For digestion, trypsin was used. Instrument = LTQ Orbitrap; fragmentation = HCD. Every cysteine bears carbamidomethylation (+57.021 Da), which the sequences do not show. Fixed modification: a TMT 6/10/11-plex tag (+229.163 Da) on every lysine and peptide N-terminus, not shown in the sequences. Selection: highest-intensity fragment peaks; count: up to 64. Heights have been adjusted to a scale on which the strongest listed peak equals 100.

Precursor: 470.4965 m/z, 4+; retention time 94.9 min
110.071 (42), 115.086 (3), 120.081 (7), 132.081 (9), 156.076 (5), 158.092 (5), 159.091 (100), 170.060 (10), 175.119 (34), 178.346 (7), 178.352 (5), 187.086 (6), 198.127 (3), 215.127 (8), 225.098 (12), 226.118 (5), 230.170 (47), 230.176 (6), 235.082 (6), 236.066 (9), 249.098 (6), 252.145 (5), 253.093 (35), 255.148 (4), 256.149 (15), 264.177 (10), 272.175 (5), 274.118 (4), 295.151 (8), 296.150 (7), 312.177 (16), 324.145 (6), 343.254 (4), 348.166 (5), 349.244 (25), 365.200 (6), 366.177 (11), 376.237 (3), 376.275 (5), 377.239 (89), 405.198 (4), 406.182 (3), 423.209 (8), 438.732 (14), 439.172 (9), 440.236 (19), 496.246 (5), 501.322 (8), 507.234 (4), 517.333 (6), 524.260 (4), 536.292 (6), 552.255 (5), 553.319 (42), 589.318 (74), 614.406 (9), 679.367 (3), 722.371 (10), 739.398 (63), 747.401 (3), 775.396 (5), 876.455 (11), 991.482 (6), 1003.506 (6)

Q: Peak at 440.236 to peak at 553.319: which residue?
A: gap=113.083; residue=leucine or isoleucine (L/I); residue mass=113.084

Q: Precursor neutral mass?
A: Result 1877.957 Da; calc: (m/z − 1.00728) × 4.

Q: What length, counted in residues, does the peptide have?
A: It contains 12 residues.

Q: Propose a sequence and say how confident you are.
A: FPDWLDHWLQHR (almost certain, 99%)

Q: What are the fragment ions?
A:
159.091 → immonium W
377.239 → b1+
589.318 → b3+
739.398 → y5+
230.170 → intact tag
553.319 → y4+
110.071 → immonium H
253.093 → DH internal
175.119 → y1+
349.244 → a1+
440.236 → y3+
312.177 → y2+
438.732 → y6++
225.098 → DH-CO internal
876.455 → y6+
366.177 → LDH internal
722.371 → y5-NH3+
439.172 → DHW internal
423.209 → y3-NH3+
295.151 → y2-NH3+
120.081 → immonium F
296.150 → HW-CO internal
991.482 → y7+
324.145 → HW internal
1003.506 → b6+
536.292 → y4-NH3+
496.246 → y7++
775.396 → b4+
552.255 → WLDH internal
158.092 → y1-NH3+
747.401 → a4+